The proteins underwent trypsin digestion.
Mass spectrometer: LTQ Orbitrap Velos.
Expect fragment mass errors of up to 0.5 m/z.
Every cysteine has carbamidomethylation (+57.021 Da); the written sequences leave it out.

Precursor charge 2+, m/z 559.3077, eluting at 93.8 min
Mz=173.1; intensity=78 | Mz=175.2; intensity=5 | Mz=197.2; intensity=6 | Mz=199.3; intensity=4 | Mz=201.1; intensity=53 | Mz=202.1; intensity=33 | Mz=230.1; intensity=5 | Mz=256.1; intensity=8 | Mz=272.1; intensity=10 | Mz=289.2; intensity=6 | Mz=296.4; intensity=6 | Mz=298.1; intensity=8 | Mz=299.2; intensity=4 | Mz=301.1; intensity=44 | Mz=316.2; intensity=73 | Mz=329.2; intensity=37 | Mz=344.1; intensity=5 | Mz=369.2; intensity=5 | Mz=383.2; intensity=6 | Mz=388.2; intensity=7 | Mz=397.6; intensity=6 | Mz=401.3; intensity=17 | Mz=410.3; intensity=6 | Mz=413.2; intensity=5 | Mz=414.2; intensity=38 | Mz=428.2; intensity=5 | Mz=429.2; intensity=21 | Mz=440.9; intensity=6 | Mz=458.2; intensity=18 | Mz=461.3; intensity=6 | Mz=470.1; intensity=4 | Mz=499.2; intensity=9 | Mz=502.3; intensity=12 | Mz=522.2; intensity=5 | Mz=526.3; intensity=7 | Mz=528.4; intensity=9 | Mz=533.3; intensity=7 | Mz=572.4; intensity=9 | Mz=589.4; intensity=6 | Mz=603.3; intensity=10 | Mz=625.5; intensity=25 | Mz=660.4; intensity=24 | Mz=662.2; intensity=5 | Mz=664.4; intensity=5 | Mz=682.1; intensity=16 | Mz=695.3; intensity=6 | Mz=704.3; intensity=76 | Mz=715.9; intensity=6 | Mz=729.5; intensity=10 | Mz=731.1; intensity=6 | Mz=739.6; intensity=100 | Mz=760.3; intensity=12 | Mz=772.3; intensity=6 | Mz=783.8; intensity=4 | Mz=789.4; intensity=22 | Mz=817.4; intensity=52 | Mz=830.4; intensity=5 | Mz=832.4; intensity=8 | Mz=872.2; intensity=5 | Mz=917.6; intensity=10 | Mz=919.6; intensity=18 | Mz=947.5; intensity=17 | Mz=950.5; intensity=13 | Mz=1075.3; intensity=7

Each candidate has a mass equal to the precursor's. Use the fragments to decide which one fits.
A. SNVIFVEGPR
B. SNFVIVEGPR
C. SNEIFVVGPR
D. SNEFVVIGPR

SNVIFVEGPR, labeled A.

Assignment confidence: high, 99%
What each peak is: 704.3 -> y6 | 817.4 -> y7 | 301.1 -> b3 | 414.2 -> b4 | 329.2 -> y3 | 660.4 -> b6 | 789.4 -> b7 | 458.2 -> y4 | 272.1 -> y2 | 533.3 -> a5 | 772.3 -> b7-NH3 | 175.2 -> y1